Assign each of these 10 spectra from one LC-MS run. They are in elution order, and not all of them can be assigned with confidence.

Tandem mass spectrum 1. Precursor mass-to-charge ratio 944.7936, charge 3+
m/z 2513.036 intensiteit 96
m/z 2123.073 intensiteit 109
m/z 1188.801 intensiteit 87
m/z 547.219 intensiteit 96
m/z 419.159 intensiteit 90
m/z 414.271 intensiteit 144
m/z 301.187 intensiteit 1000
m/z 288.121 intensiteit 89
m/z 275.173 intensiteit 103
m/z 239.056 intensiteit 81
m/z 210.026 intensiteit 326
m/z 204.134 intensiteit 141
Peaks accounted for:
y2 +GK: 204.134
y3 +P: 301.187
y4 +L: 414.271
b3 +ASE: 288.121
b4 +M: 419.159
b5 +Q: 547.219
Best hit: ASEMQQQNQQEEEVSAAQSTVLLPGK as its M+2 isotope, 60%
Neutral mass: 2831.359 Da (M+2 peak)

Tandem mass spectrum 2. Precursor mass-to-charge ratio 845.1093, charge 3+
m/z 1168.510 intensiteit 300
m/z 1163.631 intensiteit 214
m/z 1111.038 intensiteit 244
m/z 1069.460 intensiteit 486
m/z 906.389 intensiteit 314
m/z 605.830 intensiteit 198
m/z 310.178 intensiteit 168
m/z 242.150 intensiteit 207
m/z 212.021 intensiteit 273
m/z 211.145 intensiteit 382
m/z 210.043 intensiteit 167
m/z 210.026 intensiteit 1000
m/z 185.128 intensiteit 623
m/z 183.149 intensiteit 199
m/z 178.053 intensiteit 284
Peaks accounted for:
y2 +YK: 310.178
y7: 906.389
y8 +Y: 1069.460
y9 +V: 1168.510
b2 +AL: 185.128
Best hit: ALQPLIEGPKFAVVYC[Carbamidomethyl]GNHQYK as its M+1 isotope, 60%
Neutral mass: 2532.306 Da (M+1 peak)

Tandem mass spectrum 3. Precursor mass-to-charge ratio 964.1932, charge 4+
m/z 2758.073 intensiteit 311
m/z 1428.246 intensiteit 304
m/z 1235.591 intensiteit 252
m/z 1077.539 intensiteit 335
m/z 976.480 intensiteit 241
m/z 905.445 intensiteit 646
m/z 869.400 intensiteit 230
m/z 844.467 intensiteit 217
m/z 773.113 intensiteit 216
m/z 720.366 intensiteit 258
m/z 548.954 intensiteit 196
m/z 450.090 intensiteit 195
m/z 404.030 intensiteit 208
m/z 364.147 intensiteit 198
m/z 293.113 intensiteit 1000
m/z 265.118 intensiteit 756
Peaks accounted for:
y7: 720.366
y10 +GGA: 905.445
y11 +A: 976.480
y12 +T: 1077.539
y14 +SA: 1235.591
b2 +YE: 293.113
b3 +A: 364.147
a2: 265.118
Best hit: YEAGPPELQDKSEDGWDGVEELATSATAGGAGDSSAKR as its M+2 isotope, 60%
Neutral mass: 3852.744 Da (M+2 peak)

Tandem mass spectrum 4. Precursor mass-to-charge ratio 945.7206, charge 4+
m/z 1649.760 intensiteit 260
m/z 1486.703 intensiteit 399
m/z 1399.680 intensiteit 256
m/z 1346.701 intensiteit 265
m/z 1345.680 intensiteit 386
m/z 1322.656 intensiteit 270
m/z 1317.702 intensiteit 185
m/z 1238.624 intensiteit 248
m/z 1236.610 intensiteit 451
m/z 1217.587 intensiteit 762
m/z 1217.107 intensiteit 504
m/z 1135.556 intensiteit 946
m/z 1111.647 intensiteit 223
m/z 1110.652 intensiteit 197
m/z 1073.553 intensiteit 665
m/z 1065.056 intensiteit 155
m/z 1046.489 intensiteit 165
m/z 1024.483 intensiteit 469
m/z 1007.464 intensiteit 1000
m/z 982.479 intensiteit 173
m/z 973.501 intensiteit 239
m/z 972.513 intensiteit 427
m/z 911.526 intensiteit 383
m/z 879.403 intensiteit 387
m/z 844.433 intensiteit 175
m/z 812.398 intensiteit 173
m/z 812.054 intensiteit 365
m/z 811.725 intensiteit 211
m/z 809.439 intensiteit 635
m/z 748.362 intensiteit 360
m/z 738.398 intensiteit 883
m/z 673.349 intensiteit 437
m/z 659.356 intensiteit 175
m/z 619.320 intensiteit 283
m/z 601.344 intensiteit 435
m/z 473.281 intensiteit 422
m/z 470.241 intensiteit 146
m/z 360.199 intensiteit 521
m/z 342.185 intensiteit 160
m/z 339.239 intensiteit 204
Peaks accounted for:
y3 +GQR: 360.199
y4 +I: 473.281
y5 +Q: 601.344
y6 +H: 738.398
y7 +A: 809.439
y8 +Y: 972.513
y9 +T: 1073.553
y10 +Y: 1236.610
y11 +Y: 1399.680
y12 +S: 1486.703
y13 +Y: 1649.760
y16^2 +NSL: 982.479
y17^2 +Q: 1046.489
y20^2 +PML: 1217.107
y20^3: 811.725
b5: 619.320
b6 +E: 748.362
b7 +M: 879.403
b8 +Q: 1007.464
b9 +K: 1135.556
b11 +PL: 1345.680
b11^2: 673.349
b18^2: 1065.056
a11: 1317.702
int(KPL): 339.239
int(LPM): 342.185
int(PMLQ): 470.241
y20^3 M+1: 812.054
Best hit: YGRIEEMQKPLPMLQNSLYSYYTYAHQIGQR as its M+2 isotope, 99%
Mods: none
Molecular formula: C170H257N45O49S2
Share of listed intensity explained: 76%
Neutral mass: 3778.853 Da (M+2 peak)

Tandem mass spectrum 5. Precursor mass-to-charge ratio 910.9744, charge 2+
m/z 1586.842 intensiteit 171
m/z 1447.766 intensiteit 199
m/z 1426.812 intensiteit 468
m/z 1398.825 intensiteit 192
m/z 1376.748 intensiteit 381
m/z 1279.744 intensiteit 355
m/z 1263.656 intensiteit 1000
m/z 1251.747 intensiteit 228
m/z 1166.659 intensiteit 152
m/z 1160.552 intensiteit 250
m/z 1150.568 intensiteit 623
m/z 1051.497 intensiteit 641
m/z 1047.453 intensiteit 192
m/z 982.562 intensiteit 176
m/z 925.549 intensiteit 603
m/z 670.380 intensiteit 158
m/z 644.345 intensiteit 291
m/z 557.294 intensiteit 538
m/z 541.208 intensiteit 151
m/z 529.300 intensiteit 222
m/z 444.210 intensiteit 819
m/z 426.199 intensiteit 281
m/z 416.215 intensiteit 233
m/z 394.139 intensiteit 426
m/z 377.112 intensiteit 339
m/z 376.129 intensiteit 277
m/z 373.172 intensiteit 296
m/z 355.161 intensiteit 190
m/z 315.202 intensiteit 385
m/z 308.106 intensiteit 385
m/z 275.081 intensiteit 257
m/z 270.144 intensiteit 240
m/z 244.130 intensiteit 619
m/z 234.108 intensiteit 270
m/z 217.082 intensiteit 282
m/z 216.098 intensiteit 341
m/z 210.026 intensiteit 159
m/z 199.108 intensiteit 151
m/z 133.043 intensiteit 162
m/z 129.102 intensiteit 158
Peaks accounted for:
y2 +NT: 234.108
y3 +C[Carbamidomethyl]: 394.139
y4 +F: 541.208
y9: 1051.497
y10 +V: 1150.568
y11 +L: 1263.656
y12 +I: 1376.748
y13 +A: 1447.766
b3 +SGV: 244.130
b4 +E: 373.172
b5 +A: 444.210
b6 +I: 557.294
b7 +L: 670.380
b9 +VR: 925.549
b10 +G: 982.562
b12 +PS: 1166.659
b13 +L: 1279.744
b14 +F: 1426.812
b15 +C[Carbamidomethyl]: 1586.842
y2-H2O: 216.098
y2-NH3: 217.082
y3-H2O: 376.129
y3-NH3: 377.112
b4-H2O: 355.161
b5-H2O: 426.199
a5: 416.215
a6: 529.300
a13: 1251.747
int(C[Carbamidomethyl]N): 275.081
int(FC[Carbamidomethyl]): 308.106
imm C(cam): 133.043
Best hit: SGVEAILVRGPSLFC[Carbamidomethyl]NT as its M+1 isotope, 99%
Mods: carbamidomethylation on C15
Molecular formula: C79H130N22O25S
Share of listed intensity explained: 85%
Neutral mass: 1819.934 Da (M+1 peak)

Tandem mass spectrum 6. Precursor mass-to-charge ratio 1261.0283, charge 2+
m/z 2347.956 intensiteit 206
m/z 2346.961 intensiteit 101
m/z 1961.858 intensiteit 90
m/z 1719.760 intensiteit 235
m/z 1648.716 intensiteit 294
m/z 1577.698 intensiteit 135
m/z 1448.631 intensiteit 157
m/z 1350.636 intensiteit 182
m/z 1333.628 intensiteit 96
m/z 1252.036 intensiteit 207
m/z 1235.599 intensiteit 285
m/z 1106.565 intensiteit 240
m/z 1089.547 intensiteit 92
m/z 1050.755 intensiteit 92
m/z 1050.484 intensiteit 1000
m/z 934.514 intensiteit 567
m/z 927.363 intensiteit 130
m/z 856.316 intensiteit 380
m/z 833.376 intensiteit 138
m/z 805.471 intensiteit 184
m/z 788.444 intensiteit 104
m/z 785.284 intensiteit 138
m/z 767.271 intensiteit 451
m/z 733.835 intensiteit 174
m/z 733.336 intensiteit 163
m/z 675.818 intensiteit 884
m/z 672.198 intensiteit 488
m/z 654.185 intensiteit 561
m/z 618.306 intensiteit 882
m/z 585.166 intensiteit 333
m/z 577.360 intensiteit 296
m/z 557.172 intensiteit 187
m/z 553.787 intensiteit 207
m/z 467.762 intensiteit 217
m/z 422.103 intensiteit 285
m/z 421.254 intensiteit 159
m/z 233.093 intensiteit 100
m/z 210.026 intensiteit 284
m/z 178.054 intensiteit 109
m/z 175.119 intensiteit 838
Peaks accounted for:
y1 +R: 175.119
y3 +FV: 421.254
y4 +R: 577.360
y6 +VE: 805.471
y7 +E: 934.514
y9 +GD: 1106.565
y10 +E: 1235.599
y10^2: 618.306
y11 +D: 1350.636
y11^2: 675.818
y12^2 +D: 733.336
y14^2 +AE: 833.376
y18^2: 1050.484
b3 +C[Pyro-carbamidomethyl]YD: 422.103
b4 +Y: 585.166
b5 +S: 672.198
b6 +L: 785.284
b7 +A: 856.316
b8 +A: 927.363
b20: 2346.961
y6-NH3: 788.444
y9-NH3: 1089.547
y12-NH3: 1448.631
y13-NH3: 1577.698
y14-NH3: 1648.716
y15-NH3: 1719.760
b5-H2O: 654.185
b6-H2O: 767.271
a4: 557.172
precursor-H2O^2: 1252.036
y12^2 M+1: 733.835
b20 M+1: 2347.956
Best hit: C[Pyro-carbamidomethyl]YDYSLAAEDDEGDEVERFVR, 70%
Neutral mass: 2520.042 Da

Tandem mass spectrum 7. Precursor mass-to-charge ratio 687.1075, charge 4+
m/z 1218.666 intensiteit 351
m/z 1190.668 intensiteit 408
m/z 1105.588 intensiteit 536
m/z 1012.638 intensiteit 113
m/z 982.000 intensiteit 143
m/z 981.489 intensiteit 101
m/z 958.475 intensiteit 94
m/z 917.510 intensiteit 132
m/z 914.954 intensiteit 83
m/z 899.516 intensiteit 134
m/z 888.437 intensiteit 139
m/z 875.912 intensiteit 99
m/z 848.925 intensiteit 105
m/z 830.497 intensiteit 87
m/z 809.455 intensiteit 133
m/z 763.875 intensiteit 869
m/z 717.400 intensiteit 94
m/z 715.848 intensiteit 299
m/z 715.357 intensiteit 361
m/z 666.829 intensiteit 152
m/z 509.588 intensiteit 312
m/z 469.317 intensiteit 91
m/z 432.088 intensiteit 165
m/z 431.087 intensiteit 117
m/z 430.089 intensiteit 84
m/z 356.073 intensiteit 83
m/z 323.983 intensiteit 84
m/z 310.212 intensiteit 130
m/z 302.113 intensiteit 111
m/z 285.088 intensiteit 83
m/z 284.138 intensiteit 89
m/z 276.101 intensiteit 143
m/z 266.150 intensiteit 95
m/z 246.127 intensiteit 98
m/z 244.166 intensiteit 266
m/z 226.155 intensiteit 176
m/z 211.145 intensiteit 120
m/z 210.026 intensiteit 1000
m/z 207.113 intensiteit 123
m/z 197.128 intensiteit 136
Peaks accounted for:
y10^2: 666.829
y11^2 +P: 715.357
y12^2 +P: 763.875
y12^3: 509.588
y14^2 +GL: 848.925
b6: 717.400
b7 +I: 830.497
b8 +S: 917.510
b10 +MG: 1105.588
b11 +L: 1218.666
b8-H2O: 899.516
a11: 1190.668
int(SMG): 276.101
Best hit: GLINRYISMGLPPWAAWC[Carbamidomethyl]NRVNR as its M+1 isotope, 90%
Mods: carbamidomethylation on C18
Molecular formula: C123H190N38O30S2
Share of listed intensity explained: 46%
Neutral mass: 2744.401 Da (M+1 peak)

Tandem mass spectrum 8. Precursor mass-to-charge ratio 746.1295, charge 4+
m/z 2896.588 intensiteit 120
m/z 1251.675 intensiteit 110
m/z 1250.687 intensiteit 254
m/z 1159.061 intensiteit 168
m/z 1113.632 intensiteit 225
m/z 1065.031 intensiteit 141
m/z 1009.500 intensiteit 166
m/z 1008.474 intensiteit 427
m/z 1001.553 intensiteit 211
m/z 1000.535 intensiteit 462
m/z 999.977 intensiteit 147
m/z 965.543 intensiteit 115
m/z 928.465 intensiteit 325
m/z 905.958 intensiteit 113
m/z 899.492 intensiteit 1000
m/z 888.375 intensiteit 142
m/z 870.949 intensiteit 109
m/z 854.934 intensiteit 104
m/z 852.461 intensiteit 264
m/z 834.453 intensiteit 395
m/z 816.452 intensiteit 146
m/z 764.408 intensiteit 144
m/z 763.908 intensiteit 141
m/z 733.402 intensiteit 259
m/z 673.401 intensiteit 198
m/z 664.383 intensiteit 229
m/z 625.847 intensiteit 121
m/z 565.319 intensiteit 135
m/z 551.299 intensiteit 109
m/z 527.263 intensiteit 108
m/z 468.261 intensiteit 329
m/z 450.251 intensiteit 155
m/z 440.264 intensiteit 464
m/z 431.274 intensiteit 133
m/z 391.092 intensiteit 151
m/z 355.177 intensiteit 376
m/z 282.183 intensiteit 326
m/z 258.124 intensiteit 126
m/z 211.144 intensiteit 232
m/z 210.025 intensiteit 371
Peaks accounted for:
y3 +RQK: 431.274
y5 +LE: 673.401
y7 +PE: 899.492
y7^2: 450.251
y8 +T: 1000.535
y9 +L: 1113.632
y10 +H: 1250.687
y10^2: 625.847
y12^2 +FE: 763.908
y14^2 +DV: 870.949
y15^2 +D: 928.465
y16^2 +C[Carbamidomethyl]: 1008.474
y17^2 +L: 1065.031
y19^2 +ST: 1159.061
b2 +LP: 211.144
b3 +A: 282.183
b4 +W: 468.261
b5 +P: 565.319
b6 +V: 664.383
b8 +ST: 852.461
b9 +L: 965.543
y16-NH3^2: 999.977
b7-H2O: 733.402
b8-H2O: 834.453
a4: 440.264
int(AW): 258.124
int(PAW): 355.177
int(C[Carbamidomethyl]DD): 391.092
int(FEHL): 527.263
int(PAWPV): 551.299
y12^2 M+1: 764.408
Best hit: LPAWPVSTLC[Carbamidomethyl]DDVFEHLTPELERQK as its M+1 isotope, 95%
Mods: carbamidomethylation on C10
Molecular formula: C134H206N34O41S
Share of listed intensity explained: 84%
Neutral mass: 2980.489 Da (M+1 peak)

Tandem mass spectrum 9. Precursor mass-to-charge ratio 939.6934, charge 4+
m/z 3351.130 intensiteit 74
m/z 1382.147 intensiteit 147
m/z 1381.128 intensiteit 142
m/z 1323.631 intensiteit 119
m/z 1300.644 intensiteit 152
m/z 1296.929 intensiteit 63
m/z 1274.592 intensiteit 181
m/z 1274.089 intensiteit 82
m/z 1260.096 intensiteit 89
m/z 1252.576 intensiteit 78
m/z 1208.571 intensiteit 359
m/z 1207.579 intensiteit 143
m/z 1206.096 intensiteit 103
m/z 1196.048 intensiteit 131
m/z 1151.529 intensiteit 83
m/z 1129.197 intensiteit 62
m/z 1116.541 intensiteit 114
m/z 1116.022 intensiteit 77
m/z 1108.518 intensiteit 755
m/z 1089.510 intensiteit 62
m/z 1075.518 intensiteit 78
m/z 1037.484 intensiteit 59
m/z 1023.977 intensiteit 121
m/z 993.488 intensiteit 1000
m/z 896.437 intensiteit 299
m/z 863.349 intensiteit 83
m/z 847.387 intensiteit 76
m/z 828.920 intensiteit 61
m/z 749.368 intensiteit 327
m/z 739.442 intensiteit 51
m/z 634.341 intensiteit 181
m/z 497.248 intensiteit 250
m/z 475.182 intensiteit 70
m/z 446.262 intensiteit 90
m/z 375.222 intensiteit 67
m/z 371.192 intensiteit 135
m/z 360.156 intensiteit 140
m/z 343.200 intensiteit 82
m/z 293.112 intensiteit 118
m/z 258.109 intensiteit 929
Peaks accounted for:
y3 +EVK: 375.222
y4 +A: 446.262
y6 +ST: 634.341
y7 +D: 749.368
y8 +F: 896.437
y9 +P: 993.488
y9^2: 497.248
y10 +D: 1108.518
y11 +V: 1207.579
y24^2: 1382.147
b3 +DAA: 258.109
b4 +L: 371.192
b18^2: 1037.484
b20^2 +VE: 1151.529
b21^2 +N: 1208.571
b22^2 +M: 1274.089
b23^2 +V: 1323.631
b24^2 +D: 1381.128
y20-NH3^2: 1116.541
a4: 343.200
int(MLD): 360.156
int(DPFD): 475.182
b22^2 M+1: 1274.592
Best hit: DAALC[Carbamidomethyl]ESMLDDRQLLRADVENMVDPFDSTAEVK as its M+2 isotope, 90%
Mods: carbamidomethylation on C5
Molecular formula: C156H253N43O58S3
Share of listed intensity explained: 80%
Neutral mass: 3754.744 Da (M+2 peak)

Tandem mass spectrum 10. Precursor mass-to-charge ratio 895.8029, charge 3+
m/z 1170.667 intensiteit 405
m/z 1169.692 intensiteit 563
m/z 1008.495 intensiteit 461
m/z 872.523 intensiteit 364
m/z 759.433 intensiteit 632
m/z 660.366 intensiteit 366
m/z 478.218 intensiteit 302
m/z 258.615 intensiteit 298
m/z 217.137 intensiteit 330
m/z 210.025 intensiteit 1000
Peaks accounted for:
y6: 660.366
y7 +V: 759.433
y8 +L: 872.523
y11 +PSL: 1169.692
b10: 1008.495
a2: 217.137
Best hit: MIANGAHALEWFSSPSLLVTEALAR as its M+1 isotope, 60%
Neutral mass: 2684.387 Da (M+1 peak)

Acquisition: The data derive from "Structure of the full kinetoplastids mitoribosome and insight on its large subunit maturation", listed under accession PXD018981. Species in the dataset: Leishmania tarentolae and Trypanosoma cruzi cruzi. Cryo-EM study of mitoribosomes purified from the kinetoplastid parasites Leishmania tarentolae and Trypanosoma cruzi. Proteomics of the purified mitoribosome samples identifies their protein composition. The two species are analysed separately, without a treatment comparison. The proteins had been digested by trypsin. Tandem mass spectra were obtained on Q Exactive by means of HCD fragmentation.